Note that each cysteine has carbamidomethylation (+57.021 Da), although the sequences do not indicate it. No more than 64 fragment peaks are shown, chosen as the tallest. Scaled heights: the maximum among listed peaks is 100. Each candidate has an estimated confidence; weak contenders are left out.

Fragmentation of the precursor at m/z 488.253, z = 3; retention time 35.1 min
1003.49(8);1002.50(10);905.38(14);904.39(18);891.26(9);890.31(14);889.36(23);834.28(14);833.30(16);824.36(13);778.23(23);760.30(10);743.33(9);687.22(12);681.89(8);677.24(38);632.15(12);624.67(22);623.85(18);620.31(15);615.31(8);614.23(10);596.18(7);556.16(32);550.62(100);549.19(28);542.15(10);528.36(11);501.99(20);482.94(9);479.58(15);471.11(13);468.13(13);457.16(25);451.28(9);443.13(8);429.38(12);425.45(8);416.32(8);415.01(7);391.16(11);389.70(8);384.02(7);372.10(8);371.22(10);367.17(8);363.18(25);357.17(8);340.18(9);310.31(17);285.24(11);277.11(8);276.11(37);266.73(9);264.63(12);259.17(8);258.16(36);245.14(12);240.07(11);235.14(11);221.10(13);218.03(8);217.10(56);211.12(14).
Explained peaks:
ion	m/z
y2 +EK	276.11
y3 +D	391.16
y5 +LK	632.15
y6 +Q	760.30
y7 +E	889.36
y8 +I	1002.50
y8 2+	501.99
y9 2+ +P	550.62
y10 2+ +F	623.85
b2 +TD	217.10
y2-H2O	258.16
b4-H2O	443.13
b5-H2O	556.16
b7 2+ or y10 3+	416.32
y7 iso1	890.31
y8 iso1	1003.49
Rank 1: TDFPIEQLKDEK
P(correct): 0.99
Mods: none
Elemental formula: C65H103N15O23
From protein: Uncharacterized UDP-glucosyltransferase YdhE (ydhE, O05496)
Taxon: Bacillus subtilis
Residues the ladder does not order: T1-D2, L8-K9, E11-K12

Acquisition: The analysed material came from Bacillus subtilis subsp. subtilis NCIB 3610 = ATCC 6051 = DSM 10. Sample details: strain: NCIB 3610; material: pellicle biofilm cells; time: 28 h. Proteolysis: trypsin. Spectra were acquired by HCD fragmentation. Fragment tolerance: 0.5 m/z.